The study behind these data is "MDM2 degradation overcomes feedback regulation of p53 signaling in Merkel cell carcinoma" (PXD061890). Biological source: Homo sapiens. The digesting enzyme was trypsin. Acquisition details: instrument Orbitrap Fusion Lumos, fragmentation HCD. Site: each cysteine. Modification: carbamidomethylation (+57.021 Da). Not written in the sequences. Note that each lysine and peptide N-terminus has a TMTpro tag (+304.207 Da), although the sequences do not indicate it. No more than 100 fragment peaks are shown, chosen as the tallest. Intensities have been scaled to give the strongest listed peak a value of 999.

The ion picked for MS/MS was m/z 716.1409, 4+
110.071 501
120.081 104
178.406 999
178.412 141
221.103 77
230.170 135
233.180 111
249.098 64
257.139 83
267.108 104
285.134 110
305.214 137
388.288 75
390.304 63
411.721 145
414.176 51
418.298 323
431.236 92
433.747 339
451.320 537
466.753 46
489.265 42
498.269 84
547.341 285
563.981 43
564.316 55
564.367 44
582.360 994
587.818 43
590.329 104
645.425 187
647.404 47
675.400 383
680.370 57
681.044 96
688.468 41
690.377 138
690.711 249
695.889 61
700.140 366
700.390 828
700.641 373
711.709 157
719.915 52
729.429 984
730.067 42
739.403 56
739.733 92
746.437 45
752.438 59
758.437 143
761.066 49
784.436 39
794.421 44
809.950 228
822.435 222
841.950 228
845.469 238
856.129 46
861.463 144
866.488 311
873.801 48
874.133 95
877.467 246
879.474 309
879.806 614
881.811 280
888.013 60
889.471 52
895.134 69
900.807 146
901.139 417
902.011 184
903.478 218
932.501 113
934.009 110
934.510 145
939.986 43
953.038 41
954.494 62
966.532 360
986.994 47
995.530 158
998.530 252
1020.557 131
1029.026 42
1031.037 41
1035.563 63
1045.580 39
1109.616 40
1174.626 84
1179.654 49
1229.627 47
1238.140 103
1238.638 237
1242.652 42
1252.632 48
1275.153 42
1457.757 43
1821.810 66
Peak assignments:
110.071	immonium H
120.081	immonium F
305.214	cleaved tag
390.304	a1
414.176	internal EHF
418.298	b1
433.747	y4++
451.320	y1
489.265	y5-H2O++
498.269	y5++
547.341	b2
582.360	y2
590.329	y7++
647.404	a3
675.400	b3
700.140	precursor-CH4SO++++
700.390	precursor-CH4SO++++ isotope
700.641	precursor-CH4SO++++ 2nd isotope
711.709	b13+++
719.915	b7++
729.429	y3
746.437	internal PSKE
758.437	b4-CH4SO
784.436	b8++
822.435	b4
841.950	b9++
861.463	internal PSKED
866.488	y4
877.467	b10++
932.501	internal PSKEDA
934.009	b11++
934.510	b11++ isotope
995.530	y5
998.530	b12++
1020.557	y12++
1179.654	y7
Sequence: LEQM(+15.99)PSKEDAIEHFMK 99%
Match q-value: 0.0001
Source protein: Poly [ADP-ribose] polymerase 1 (PARP1, P09874)
Position in protein: 601-616
Stretches of unproven order: P5-K7